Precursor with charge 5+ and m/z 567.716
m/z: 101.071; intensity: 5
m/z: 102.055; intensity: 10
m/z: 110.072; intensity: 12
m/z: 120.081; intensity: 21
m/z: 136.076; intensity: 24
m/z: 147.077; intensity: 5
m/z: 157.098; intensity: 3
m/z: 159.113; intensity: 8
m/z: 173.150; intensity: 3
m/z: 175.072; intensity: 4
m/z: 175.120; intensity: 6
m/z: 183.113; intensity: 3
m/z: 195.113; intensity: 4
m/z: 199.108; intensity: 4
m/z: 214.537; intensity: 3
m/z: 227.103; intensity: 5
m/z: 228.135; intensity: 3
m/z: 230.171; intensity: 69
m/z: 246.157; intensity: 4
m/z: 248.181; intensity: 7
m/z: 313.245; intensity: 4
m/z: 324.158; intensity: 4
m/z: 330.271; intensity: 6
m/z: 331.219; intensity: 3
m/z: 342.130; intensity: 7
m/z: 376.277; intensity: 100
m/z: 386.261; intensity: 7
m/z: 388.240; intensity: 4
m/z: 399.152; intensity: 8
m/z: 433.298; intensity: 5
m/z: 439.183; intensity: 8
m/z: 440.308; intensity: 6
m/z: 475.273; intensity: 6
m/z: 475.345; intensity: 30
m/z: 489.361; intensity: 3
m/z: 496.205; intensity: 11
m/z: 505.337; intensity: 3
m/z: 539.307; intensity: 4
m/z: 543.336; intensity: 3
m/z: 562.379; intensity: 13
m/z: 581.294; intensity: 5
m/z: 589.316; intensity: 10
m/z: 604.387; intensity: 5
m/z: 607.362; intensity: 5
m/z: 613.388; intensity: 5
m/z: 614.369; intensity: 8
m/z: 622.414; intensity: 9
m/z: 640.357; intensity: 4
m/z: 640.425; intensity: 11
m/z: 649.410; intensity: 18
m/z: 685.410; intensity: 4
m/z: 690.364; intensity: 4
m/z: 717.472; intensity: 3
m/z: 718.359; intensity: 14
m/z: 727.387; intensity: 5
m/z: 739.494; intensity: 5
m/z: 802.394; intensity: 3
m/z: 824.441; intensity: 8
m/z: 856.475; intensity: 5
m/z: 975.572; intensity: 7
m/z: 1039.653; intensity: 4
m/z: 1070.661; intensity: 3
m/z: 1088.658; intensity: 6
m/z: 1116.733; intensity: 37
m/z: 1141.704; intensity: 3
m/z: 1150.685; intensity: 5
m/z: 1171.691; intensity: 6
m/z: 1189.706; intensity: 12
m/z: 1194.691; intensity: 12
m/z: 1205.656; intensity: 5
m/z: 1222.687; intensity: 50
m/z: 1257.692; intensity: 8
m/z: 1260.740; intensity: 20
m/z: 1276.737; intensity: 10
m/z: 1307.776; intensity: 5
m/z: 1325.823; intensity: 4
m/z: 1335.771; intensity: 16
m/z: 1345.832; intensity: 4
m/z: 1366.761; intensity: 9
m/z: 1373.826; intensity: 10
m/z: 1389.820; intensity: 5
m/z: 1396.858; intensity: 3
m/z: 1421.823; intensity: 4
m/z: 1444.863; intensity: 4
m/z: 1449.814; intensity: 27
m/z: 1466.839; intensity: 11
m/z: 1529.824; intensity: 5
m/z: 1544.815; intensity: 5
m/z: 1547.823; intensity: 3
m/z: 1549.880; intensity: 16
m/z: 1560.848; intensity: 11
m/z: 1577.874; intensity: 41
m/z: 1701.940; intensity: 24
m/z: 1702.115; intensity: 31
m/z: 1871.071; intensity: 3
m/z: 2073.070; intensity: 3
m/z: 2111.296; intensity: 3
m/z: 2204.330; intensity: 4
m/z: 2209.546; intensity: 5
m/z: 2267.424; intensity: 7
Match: (tmt)-TGSNEFK(tmt)LNQPPEDGISSVK(tmt) (almost certain)
Share of listed intensity explained: 53%; Bond coverage: 14 of 19; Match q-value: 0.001
Peak identities:
* 101.071 = Imm-Q
* 102.055 = Imm-E
* 120.081 = Imm-F
* 230.171 = whole tag
* 324.158 = PPE internal
* 331.219 = b1
* 342.130 = PED internal
* 376.277 = y1
* 388.240 = b2
* 399.152 = PEDG internal
* 439.183 = PPED internal
* 475.273 = b3
* 475.345 = y2
* 496.205 = PPEDG internal
* 562.379 = y3
* 589.316 = b4
* 649.410 = y4
* 690.364 = a5
* 718.359 = b5
* 1194.691 = a7
* 1205.656 = b7-NH3
* 1222.687 = b7
* 1257.692 = y10
* 1307.776 = a8
* 1335.771 = b8
* 1421.823 = a9
* 1449.814 = b9
* 1549.880 = a10
* 1560.848 = b10-NH3
* 1577.874 = b10
* 2073.070 = b15

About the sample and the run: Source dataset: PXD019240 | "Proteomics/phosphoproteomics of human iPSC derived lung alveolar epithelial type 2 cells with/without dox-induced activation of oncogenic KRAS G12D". Origin (species): Homo sapiens. Recorded for this sample: strain: iPSC line with NKX2-1 GFP and SFTPC tdTomato reporters; material: iPSC-derived alveolar epithelial type 2 cells; genotype: doxycycline-inducible KRAS G12D in AAVS1; extract: whole proteome; tmt mix: doxycycline vs vehicle. The proteins were cleaved with trypsin. MS used: Q Exactive HF-X. These are deconvoluted peaks, so an ion of higher charge, the precursor included, can appear at its 1+ m/z.